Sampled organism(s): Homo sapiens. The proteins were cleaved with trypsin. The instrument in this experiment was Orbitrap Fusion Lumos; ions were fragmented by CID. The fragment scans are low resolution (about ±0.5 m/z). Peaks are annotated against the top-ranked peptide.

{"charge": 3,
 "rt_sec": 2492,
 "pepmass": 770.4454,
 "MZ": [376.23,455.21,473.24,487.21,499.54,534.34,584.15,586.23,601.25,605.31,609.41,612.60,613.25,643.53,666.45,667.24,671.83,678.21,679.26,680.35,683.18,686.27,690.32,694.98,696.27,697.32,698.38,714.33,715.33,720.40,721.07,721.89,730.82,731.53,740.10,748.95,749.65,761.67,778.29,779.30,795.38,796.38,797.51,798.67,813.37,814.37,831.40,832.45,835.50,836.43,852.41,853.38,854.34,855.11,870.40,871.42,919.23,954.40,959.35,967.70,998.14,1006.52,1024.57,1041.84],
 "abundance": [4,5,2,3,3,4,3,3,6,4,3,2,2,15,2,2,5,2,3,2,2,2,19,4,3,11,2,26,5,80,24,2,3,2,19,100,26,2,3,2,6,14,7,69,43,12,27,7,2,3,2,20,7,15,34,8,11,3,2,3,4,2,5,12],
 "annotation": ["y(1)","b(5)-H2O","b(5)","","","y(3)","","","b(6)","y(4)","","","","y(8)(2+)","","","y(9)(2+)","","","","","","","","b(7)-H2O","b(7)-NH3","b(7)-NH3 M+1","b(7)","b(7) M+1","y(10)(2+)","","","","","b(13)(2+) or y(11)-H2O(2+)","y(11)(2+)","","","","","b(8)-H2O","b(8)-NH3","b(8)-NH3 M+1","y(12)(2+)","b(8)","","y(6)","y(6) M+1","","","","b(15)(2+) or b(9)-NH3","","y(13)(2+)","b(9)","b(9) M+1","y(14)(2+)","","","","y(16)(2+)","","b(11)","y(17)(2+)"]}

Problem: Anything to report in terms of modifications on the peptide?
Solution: Modified: yes (a TMT 6/10/11-plex tag on K13 and a TMT 6/10/11-plex tag on K19).

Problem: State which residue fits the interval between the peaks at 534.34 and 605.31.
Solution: The difference is 70.97, which corresponds to alanine (A), residue mass 71.04.

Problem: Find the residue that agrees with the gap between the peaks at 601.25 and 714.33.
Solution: The step is 113.08; leucine or isoleucine (L/I) has residue mass 113.08 and matches it.

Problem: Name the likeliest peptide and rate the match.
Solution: NISSAQIVGPGPK(tmt)PEASAK(tmt), very high, 99%